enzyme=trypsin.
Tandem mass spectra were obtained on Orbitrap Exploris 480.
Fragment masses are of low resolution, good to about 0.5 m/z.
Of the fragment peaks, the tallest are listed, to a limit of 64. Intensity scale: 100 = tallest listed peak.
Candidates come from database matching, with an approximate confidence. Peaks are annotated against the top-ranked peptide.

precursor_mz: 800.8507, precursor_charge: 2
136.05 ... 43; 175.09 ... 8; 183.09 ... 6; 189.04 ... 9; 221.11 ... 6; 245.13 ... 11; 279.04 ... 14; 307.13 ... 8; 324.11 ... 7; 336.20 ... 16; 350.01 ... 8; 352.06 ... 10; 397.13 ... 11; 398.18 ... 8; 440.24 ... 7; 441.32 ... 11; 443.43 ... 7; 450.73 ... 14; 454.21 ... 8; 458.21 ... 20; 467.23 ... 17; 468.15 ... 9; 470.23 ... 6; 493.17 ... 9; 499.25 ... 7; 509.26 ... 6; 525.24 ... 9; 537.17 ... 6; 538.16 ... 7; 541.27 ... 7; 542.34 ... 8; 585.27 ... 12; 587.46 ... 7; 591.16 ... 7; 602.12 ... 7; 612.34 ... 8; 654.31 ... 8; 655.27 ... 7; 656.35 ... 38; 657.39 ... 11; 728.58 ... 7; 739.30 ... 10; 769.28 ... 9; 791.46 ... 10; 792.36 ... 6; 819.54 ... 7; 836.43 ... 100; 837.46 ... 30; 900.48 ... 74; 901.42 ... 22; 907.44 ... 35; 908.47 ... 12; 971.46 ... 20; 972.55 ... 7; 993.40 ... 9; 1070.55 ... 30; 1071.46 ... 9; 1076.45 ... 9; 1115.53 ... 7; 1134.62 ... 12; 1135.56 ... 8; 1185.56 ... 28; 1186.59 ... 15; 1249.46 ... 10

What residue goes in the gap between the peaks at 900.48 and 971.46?
The interval measures 70.98 and matches alanine (A), residue mass 71.04.

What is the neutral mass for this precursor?
Using (m/z − 1.00728) × 2, the mass is 1599.687 Da.

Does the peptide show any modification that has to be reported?
Yes, it carries oxidation on M8.

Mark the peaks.
175.09 [y1], 458.21 [y3], 656.35 [y5], 900.48 [y7], 450.73 [y7++], 971.46 [y8], 1134.62 [y9], 1249.46 [y10], 189.04 [b2], 352.06 [b3], 467.23 [b4], 440.24 [y3-H2O], 541.27 [y4-H2O], 542.34 [y4-NH3], 612.34 [b5-H2O], 324.11 [a3], 602.12 [a5], 1115.53 [a10], 136.05 [Y immonium], 657.39 [y5 iso1], 901.42 [y7 iso1], 972.55 [y8 iso1], 1135.56 [y9 iso1]

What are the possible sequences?
1) MGYDYAPM(+15.99)PTPWR	high, 99%

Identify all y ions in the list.
y1, y3, y5, y7, y8, y9 and y10.

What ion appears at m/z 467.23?
The peak at m/z 467.23 is the ion b4, which here means the first 4 residues (MGYD), charge 1+.

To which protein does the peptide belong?
Polyphenol oxidase B, chloroplastic (Q08304), residues 424 to 436.

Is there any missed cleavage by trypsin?
None.